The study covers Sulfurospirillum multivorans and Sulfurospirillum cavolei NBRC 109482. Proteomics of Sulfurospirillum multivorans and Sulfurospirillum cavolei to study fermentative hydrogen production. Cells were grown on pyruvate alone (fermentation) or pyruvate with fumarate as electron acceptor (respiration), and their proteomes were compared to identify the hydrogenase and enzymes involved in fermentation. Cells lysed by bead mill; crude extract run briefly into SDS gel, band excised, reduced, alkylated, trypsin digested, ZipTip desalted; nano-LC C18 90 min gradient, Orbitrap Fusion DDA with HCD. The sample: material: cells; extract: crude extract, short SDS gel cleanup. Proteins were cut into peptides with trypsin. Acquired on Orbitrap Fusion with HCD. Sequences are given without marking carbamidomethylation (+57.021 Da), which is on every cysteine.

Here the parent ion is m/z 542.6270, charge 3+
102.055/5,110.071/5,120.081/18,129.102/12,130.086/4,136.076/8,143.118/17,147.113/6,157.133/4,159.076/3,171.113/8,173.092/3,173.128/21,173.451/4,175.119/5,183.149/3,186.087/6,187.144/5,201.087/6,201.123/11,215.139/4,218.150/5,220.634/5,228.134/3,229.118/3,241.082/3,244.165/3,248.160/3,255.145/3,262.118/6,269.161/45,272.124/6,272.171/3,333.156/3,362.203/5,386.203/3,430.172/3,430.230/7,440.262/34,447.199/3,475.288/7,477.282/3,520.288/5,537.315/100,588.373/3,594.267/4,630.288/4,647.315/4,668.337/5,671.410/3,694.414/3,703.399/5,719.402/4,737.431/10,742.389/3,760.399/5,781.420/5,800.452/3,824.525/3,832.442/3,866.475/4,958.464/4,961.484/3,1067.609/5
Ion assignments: 102.06: Imm-E | 120.08: Imm-F | 143.12: internal LG-CO | 171.11: internal LG | 173.13: a2 | 175.12: y1 | 186.09: internal GQ | 201.12: b2 | 220.63: y4(2+) | 228.13: internal NL | 255.15: y2-NH3 | 262.12: internal FN | 269.16: y5(2+) | 272.17: y2 | 333.16: internal GQF | 386.20: b4 | 440.26: y4 | 447.20: internal GQFN | 520.29: y5-NH3 | 537.32: y5 | 630.29: b6-NH3 | 647.32: b6 | 737.43: y7 | 742.39: b7-H2O | 760.40: b7 | 866.48: y8 | 958.46: b9-H2O
Proposed sequence: SLGQFNLESIPPAPR (99%)
Explained intensity: 67%
Bond coverage: 9 of 14
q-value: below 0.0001
Source protein: Chaperone protein DnaK (dnaK, A0AA86AMD5)
Residues: 447-461